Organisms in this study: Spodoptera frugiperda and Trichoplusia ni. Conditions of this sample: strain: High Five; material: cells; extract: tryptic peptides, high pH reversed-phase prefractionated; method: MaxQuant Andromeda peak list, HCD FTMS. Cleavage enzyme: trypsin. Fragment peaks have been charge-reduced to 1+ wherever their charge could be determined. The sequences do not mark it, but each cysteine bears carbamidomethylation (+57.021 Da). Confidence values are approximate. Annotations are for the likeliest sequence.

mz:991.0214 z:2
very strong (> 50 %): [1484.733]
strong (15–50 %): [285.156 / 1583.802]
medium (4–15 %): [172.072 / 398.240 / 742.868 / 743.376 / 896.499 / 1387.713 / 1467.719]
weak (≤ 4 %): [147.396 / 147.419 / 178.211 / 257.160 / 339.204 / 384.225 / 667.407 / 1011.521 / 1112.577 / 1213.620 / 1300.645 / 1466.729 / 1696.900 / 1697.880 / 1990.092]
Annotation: y7 at 896.499 | y8 +D at 1011.521 | y9 +T at 1112.577 | y10 +T at 1213.620 | y11 +S at 1300.645 | y13 +PS at 1484.733 | y13^2 at 742.868 | y14 +V at 1583.802 | y15 +L at 1696.900 | b2 +NG at 172.072 | b3 +L at 285.156 | b4 +L at 398.240 | y13-H2O at 1466.729 | y13-NH3 at 1467.719 | a3 at 257.160
Suggested sequence: NGLLVPSSTTDTELQHIR (prob. 0.50); NGLIVPSSTTDTELQHIR (prob. 0.50)
Observed mass: 1980.028 Da